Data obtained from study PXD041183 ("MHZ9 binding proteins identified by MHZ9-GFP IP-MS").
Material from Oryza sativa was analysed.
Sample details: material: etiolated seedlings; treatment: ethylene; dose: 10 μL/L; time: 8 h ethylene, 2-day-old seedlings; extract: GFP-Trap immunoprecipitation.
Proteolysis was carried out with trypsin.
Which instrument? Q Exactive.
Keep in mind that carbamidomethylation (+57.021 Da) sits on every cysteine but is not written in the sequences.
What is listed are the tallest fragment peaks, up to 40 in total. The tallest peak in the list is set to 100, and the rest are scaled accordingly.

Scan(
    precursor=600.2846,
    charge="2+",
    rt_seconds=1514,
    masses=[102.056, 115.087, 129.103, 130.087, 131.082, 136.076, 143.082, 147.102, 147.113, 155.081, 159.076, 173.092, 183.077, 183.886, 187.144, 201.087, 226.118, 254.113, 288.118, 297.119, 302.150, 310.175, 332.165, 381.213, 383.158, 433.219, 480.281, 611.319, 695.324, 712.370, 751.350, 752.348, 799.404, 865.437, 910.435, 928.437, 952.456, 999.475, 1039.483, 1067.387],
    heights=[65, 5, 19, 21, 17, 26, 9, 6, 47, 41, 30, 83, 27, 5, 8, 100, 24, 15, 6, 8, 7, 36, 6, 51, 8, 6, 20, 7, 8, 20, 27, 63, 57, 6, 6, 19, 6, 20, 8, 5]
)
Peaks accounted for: 147.113 = y1 | 310.175 = y2 | 381.213 = y3 | 480.281 = y4 | 611.319 = y5 | 712.370 = y6 | 799.404 = y7 | 928.437 = y8 | 999.475 = y9 | 201.087 = b2 | 129.103 = y1-H2O | 130.087 = y1-NH3 | 910.435 = y8-H2O | 183.077 = b2-H2O | 254.113 = b3-H2O | 383.158 = b4-H2O | 102.056 = a1 | 173.092 = a2 | 115.087 = int. AA-CO | 143.082 = int. AA | 288.118 = int. AES | 332.165 = int. TMV | 136.076 = immonium Y
Call: EAAESTMVAYK
Probability correct: 0.99
Other possibilities: none found
Mods: none; Precursor error: +0.5 ppm; From protein: 14-3-3-like protein GF14-C (GF14C, Q6ZKC0); Protein's organism: Oryza sativa; Neutral mass: 1198.555 Da